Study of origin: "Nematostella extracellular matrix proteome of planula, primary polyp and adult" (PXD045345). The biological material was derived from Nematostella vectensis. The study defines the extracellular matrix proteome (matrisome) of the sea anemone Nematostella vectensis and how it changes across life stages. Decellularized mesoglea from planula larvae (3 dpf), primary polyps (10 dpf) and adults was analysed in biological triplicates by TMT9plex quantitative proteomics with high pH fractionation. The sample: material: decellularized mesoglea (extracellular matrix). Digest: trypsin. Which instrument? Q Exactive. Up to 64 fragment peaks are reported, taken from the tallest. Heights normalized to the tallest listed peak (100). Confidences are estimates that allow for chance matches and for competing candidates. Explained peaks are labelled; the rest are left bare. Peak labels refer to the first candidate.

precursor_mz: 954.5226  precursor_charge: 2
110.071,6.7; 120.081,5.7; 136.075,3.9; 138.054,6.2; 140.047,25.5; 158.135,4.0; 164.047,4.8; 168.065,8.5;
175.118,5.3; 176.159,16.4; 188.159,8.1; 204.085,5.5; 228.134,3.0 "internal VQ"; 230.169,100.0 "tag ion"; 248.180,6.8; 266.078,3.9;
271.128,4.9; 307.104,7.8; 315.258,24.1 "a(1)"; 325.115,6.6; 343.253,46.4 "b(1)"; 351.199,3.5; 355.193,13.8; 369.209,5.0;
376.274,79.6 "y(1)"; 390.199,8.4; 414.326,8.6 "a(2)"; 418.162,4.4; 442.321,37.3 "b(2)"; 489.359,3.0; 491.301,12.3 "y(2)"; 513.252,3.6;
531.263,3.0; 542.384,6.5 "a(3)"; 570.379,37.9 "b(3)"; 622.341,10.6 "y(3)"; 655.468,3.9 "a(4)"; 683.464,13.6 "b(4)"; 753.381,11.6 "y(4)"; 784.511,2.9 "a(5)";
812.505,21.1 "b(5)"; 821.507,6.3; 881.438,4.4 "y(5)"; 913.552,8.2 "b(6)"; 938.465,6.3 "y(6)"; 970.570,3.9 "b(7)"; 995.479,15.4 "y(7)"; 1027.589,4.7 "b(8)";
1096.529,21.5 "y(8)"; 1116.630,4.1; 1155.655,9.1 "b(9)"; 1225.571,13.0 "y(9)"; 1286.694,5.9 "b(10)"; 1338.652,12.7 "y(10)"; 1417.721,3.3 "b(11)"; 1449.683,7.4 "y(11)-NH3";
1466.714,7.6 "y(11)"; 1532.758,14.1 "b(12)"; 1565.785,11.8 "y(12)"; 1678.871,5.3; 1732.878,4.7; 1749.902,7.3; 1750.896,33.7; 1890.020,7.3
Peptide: (+229.16)-LVQLETGGQMMDK(+229.16)
Confidence in the match: very high, 99%
Could also be: none
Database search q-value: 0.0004
Neutral mass: 1907.031 Da
Residues the ladder does not order: none